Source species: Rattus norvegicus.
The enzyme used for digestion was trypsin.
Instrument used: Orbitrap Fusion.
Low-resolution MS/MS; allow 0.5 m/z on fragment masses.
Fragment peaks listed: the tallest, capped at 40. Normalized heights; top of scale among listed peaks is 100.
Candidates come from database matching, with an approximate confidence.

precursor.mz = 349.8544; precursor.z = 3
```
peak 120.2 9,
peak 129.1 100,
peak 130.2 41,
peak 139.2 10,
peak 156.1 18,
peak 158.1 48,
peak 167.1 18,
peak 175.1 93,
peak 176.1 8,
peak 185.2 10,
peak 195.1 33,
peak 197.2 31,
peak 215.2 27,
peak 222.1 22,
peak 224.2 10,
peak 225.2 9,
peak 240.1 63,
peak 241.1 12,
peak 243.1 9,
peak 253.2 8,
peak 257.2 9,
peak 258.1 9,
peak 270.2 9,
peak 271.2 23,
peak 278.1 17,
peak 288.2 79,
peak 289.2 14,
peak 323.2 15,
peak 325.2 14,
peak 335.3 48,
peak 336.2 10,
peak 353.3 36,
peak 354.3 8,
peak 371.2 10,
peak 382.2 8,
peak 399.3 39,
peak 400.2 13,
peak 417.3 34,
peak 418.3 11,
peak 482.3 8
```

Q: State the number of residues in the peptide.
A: 8 amino acid residues.

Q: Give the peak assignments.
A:
mz,ion
175.1,y1
288.2,y2
417.3,y3
258.1,b2
371.2,b3
270.2,y2-H2O
271.2,y2-NH3
353.3,b3-H2O
354.3,b3-H2O isotope
418.3,y3 isotope

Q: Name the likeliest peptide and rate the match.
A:
  KELEMEIR 0.99

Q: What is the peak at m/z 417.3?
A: Peak at m/z 417.3, assigned y3: the last 3 residues (EIR), charge 1+.

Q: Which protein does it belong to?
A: IQ motif containing with AAA domain 1 (Iqca1, F1LX47), residues 436 to 443; number of other genes with the same peptide: 1.

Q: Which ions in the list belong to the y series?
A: y1, y2 and y3.

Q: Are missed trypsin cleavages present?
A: 1 found, after K1.